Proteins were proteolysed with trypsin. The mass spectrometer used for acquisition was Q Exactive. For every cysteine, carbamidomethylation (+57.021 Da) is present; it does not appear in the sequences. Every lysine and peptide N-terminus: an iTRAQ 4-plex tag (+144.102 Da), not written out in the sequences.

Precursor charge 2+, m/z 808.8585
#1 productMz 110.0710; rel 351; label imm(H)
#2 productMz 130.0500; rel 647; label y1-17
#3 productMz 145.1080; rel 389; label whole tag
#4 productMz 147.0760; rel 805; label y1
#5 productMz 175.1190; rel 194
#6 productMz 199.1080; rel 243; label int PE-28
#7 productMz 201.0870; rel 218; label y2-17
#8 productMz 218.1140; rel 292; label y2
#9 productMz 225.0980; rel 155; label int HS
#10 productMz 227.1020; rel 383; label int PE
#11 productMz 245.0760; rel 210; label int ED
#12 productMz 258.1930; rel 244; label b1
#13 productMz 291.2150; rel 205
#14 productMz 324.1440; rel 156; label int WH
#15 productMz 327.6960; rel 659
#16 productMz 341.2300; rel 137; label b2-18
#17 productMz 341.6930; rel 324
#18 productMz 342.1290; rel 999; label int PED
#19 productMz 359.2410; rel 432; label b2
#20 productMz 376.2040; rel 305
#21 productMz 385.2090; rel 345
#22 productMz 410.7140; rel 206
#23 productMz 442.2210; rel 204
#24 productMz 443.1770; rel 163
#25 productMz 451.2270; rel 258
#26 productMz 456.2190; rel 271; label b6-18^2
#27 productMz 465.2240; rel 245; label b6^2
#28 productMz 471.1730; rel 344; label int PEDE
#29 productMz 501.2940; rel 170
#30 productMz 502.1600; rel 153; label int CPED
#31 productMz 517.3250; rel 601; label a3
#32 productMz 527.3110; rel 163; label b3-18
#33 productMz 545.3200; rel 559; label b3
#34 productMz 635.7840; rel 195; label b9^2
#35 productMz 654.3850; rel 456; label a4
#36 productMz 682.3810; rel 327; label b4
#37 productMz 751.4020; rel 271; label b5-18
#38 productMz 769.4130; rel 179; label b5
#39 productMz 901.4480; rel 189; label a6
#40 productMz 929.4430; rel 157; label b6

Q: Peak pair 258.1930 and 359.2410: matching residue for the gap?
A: Peak-to-peak difference 101.0480; matches threonine (T), residue mass 101.0477.

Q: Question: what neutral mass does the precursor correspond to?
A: That works out to 1615.702 Da: (m/z − 1.00728) × 2.

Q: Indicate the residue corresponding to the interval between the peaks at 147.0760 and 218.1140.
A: Spacing 71.0380 -> alanine (A), residue mass 71.0371.

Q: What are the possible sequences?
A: LTWHSCPEDEAQ (confidence 99%)

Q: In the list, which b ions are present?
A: b1, b2, b3, b4, b5, b6 and b9.

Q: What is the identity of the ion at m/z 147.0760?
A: The ion at m/z 147.0760 is y1, corresponding to the last residue (Q), charge 1+.